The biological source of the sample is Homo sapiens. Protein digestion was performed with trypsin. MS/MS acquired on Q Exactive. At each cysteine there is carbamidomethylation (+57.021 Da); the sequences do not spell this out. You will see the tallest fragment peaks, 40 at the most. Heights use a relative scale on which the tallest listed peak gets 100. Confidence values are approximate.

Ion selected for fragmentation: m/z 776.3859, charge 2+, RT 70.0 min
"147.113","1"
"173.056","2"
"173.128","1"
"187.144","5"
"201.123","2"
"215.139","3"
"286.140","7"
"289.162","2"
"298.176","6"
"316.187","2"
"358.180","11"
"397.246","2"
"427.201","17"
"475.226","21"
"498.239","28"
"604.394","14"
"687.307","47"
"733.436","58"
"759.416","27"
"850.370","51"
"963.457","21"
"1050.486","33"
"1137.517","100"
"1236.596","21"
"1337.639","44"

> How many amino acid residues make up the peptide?
It has 15 residues.

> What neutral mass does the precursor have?
1550.757 Da, where the mass equals 2 times (m/z − 1.00728).

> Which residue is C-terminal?
Arginine, R.

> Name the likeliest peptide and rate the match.
TITVSSLYPDGEGGR (confident)

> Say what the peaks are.
173.056 [internal DG], 173.128 [internal TV-28], 187.144 [a2], 201.123 [internal TV], 215.139 [b2], 289.162 [y3], 298.176 [b3-18], 316.187 [b3], 397.246 [b4-18], 475.226 [y5], 687.307 [y7], 850.370 [y8], 963.457 [y9], 1050.486 [y10], 1137.517 [y11], 1236.596 [y12], 1337.639 [y13]

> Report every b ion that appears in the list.
b2 and b3.